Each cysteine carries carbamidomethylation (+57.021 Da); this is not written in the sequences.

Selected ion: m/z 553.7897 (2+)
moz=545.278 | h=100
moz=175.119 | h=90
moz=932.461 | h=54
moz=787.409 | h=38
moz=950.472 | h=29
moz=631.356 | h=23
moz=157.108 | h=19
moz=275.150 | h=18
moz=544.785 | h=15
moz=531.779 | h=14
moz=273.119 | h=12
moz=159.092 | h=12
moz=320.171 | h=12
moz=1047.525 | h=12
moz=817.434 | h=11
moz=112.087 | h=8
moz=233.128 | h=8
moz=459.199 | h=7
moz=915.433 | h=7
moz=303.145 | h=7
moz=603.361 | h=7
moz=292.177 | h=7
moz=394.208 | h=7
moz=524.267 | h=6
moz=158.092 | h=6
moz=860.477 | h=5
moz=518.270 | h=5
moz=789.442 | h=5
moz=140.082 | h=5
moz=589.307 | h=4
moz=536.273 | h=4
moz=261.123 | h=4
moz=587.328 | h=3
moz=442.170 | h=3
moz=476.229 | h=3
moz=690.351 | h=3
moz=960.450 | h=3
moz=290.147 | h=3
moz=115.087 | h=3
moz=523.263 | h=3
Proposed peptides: {"RYPTLWDR": "99%"}
PTMs: none
Bond coverage: 7 of 7
Precursor neutral mass: 1105.565 Da
Stretches of unproven order: none
Fragment assignments: 112.087 imm. R-NH3; 157.108 y1-H2O; 158.092 y1-NH3; 159.092 imm. W; 175.119 y1; 233.128 internal-YP-CO; 261.123 internal-YP; 273.119 y2-NH3; 290.147 y2; 292.177 a2; 303.145 b2-NH3; 320.171 b2; 394.208 y6++; 459.199 y3-NH3; 476.229 y3; 518.270 b4; 544.785 precursor-H2O++; 545.278 precursor-NH3++; 589.307 y4; 603.361 a5; 631.356 b5; 690.351 y5; 787.409 y6; 789.442 a6; 817.434 b6; 915.433 b7-NH3; 932.461 b7; 950.472 y7

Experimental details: Sample details: run type: standard. MS2 fragmentation method: HCD. Sample: chemically synthesised peptides.